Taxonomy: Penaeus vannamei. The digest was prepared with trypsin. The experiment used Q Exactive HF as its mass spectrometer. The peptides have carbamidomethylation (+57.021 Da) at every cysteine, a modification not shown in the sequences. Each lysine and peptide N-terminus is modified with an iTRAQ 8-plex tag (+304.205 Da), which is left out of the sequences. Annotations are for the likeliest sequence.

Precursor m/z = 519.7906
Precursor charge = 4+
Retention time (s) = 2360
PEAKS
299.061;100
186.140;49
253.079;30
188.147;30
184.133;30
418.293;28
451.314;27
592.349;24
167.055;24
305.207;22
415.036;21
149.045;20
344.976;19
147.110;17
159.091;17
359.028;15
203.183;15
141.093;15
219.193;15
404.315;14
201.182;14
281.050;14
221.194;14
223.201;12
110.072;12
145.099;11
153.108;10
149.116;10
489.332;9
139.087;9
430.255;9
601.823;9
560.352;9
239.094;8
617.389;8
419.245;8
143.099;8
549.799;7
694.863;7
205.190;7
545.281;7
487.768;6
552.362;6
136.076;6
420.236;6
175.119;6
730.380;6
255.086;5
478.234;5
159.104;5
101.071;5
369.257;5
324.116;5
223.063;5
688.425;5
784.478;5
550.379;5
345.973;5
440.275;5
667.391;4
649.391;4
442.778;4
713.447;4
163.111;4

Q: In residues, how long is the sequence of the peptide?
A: 12 residues.

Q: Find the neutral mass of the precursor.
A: Result 2075.133 Da; calc: (m/z − 1.00728) × 4.

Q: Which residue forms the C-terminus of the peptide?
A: Lysine, K.

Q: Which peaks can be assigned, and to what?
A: 451.314 y1 +K, 430.255 y4++ +HDR, 487.768 y5++ +D, 545.281 y6++ +D, 601.823 y7++ +L, 694.863 y8++ +W, 730.380 y9++ +A, 418.293 b1 +I, 489.332 b2 +A, 617.389 b3 +Q, 688.425 b4 +A, 101.071 imm(Q), 110.072 imm(H), 159.091 imm(W)

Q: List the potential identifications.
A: IAQAWLDDHDRK (99%)

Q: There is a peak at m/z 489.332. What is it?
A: m/z 489.332: b2, the first 2 residues (IA), charge 1+.

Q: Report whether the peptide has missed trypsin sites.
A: 1, after R11.

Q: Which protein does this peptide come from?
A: Putative aldehyde dehydrogenase 5, mitochondrial-like (C7M84_002803, A0A423TPV3), residues 33 to 44.

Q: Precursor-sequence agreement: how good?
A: Taking 519.7916 as the calculated m/z, the error equals -1.9 ppm.